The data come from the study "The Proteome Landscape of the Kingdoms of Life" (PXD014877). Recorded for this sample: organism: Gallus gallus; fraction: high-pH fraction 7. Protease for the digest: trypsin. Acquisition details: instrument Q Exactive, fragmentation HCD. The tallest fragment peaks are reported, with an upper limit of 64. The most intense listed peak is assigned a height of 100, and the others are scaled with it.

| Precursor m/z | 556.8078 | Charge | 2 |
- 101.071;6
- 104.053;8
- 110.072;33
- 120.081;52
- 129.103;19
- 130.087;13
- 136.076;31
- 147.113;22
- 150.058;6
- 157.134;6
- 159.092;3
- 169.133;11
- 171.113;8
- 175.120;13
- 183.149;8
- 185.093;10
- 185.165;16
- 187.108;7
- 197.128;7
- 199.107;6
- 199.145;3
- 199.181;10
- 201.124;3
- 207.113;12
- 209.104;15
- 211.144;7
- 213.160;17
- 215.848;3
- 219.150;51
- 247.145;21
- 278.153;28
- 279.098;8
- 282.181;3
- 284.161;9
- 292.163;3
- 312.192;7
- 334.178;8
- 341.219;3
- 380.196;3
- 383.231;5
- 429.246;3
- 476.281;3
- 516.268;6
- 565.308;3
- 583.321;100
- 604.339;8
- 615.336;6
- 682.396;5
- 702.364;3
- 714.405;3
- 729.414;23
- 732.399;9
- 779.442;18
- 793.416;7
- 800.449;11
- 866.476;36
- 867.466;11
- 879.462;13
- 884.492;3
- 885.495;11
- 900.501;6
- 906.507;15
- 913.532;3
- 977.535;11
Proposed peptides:
#1 FVSPVPGPQGK	confident, 99%
Modifications: none | Formula: C52H81N13O14 | Error: -1.4 ppm | Intensity explained: 50% | Protein: Zinc finger protein 609 (ZNF609, A0A8V0ZWE7) | Residues: 74-84 | Order not fixed by the main ion series: F1-V2, P6-G7, P8-G10
Peak labels:
583.32: y6
120.08: Imm-F
219.15: a2
866.48: y9
147.11: y1
247.15: b2
129.10: y1-H2O
779.44: y8
130.09: y1-NH3
169.13: internal PV-CO
185.09: internal SP
284.16: internal VSP
334.18: b3
187.11: y2-NH3
197.13: internal PV
101.07: Imm-Q
383.23: internal VSPV
682.40: y7
292.16: y6++
429.25: y4
380.20: internal PGPQ